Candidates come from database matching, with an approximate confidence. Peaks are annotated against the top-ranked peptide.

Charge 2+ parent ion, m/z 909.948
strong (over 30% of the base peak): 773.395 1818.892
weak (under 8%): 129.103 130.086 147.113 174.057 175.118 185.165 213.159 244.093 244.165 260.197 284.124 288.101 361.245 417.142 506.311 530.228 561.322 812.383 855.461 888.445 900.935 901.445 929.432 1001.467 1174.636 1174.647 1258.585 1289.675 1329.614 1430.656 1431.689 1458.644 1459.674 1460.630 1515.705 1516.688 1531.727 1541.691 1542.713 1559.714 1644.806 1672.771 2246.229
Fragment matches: 147.113 -> y(1) +K, 260.197 -> y(2) +L, 361.245 -> y(3) +T, 561.322 -> y(5) +AE, 1174.647 -> y(10), 1289.675 -> y(11) +D, 174.057 -> b(1) +[+42.0106]-M, 288.101 -> b(2) +N, 417.142 -> b(3) +E, 530.228 -> b(4) +L, 1001.467 -> b(8), 1258.585 -> b(10) +QE, 1329.614 -> b(11) +A, 1458.644 -> b(12) +E, 1559.714 -> b(13) +T, 1672.771 -> b(14) +L, 129.103 -> y(1)-H2O, 130.086 -> y(1)-NH3, 1541.691 -> b(13)-H2O, 1430.656 -> a(12), 900.935 -> parent-H2O^2+, 901.445 -> parent-NH3^2+, 1818.892 -> parent
Interpretation: [+42.0106]-MNELDSLRQEAETLK, 99%
Molecular formula: C75H127N21O29S
Intensity explained: 49%
Bond coverage: 11 of 14
Protein match: Guanine nucleotide-binding protein G(I)/G(S)/G(T) subunit beta-1 (LOC113496053, A0A7E5VRL3)
Position in protein: 1-15
Taxon: Trichoplusia ni
Observed mass: 1817.881 Da
Residues whose order the peaks leave open: S6-R8, Q9-E10

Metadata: The study covers Spodoptera frugiperda and Trichoplusia ni. The sample: strain: High Five; material: cells; extract: tryptic peptides, high pH reversed-phase prefractionated; method: MaxQuant Andromeda peak list, HCD FTMS. Digestion of the proteins employed trypsin. These are deconvoluted peaks, so an ion of higher charge, the precursor included, can appear at its 1+ m/z.